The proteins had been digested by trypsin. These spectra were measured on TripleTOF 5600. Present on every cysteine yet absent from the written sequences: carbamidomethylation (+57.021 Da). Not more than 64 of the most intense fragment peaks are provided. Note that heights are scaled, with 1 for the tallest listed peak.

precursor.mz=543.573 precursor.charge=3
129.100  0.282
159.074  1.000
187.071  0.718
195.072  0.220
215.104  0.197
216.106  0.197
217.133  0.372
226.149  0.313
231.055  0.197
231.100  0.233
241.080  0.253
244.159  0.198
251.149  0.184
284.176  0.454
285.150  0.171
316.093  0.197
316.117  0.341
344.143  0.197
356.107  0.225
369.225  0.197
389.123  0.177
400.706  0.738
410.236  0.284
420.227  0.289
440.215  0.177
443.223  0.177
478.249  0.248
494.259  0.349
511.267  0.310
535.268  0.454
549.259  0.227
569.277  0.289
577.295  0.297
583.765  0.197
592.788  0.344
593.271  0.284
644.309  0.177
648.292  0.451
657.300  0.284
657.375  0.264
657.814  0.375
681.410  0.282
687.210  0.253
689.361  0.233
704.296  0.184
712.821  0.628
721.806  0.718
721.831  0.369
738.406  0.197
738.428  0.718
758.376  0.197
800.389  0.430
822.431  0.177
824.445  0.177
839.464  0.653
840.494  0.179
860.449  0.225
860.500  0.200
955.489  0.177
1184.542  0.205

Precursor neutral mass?
1627.697 Da [(m/z − 1.00728) × 3].

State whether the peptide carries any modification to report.
No, there is none to report.

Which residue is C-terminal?
Residue: lysine (K).

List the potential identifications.
DAEEDDDTGGINLHK (0.99)

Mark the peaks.
a2	159.074
b2	187.071
y7	738.428
y8	839.464
y13-H2O 2+	712.821
y2	284.176
y10 2+	535.268
y12-H2O 2+	648.292
y13 2+	721.831
y11 2+	592.788
b3	316.117
y12 2+	657.300
y6	681.410
y11	1184.542
y11-H2O 2+	583.765
y8-NH3	822.431

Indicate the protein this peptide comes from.
Probable ATP-dependent RNA helicase DDX10 (DDX10, Q13206), residues 710 to 724.